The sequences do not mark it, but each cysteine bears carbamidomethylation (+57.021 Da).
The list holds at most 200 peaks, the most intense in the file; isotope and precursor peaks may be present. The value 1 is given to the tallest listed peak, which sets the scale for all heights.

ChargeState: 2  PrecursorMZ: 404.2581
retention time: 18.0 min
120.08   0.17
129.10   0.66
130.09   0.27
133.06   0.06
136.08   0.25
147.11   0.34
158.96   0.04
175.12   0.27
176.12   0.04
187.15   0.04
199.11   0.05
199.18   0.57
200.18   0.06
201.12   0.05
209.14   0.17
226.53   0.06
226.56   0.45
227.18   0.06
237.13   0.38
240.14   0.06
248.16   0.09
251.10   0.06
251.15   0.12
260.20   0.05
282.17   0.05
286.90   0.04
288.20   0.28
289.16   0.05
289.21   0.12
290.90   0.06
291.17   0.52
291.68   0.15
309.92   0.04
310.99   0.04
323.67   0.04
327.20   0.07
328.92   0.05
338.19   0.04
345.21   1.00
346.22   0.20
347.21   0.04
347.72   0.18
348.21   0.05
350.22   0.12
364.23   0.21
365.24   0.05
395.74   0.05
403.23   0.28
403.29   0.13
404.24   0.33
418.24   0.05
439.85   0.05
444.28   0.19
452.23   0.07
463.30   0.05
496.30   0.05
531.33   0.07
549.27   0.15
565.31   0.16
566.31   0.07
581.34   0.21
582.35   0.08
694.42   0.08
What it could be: {"IIHVPTK": "probable, 85%", "LIHVPTK": "unlikely, 15%"}
Leucine and isoleucine cannot be told apart here.
PTMs: none; Precursor mass error: +0.3 ppm; Bond coverage: 6 of 6; Measured neutral mass: 806.502 Da; Residues whose order the peaks leave open: none
Assigned peaks (top candidate): 129.10: y1-H2O, 130.09: y1-NH3, 147.11: y1, 199.11: internal PT, 199.18: a2, 200.18: a2 M+1, 209.14: internal HV-CO, 227.18: b2, 237.13: internal HV, 248.16: y2, 251.15: internal IH, 282.17: y5-H2O^2+, 291.17: y5^2+, 291.68: y5^2+ M+1, 327.20: y3-H2O, 345.21: y3, 346.22: y3 M+1, 347.72: y6^2+, 348.21: y6^2+ M+1, 350.22: internal IHV, 364.23: b3, 365.24: b3 M+1, 444.28: y4, 463.30: b4, 581.34: y5, 694.42: y6

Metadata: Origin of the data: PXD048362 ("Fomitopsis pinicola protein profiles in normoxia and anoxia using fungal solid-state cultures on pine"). In terms of species, the sample is from Fomitopsis pinicola. Protein digestion was performed with trypsin. Spectra from Orbitrap Exploris 480.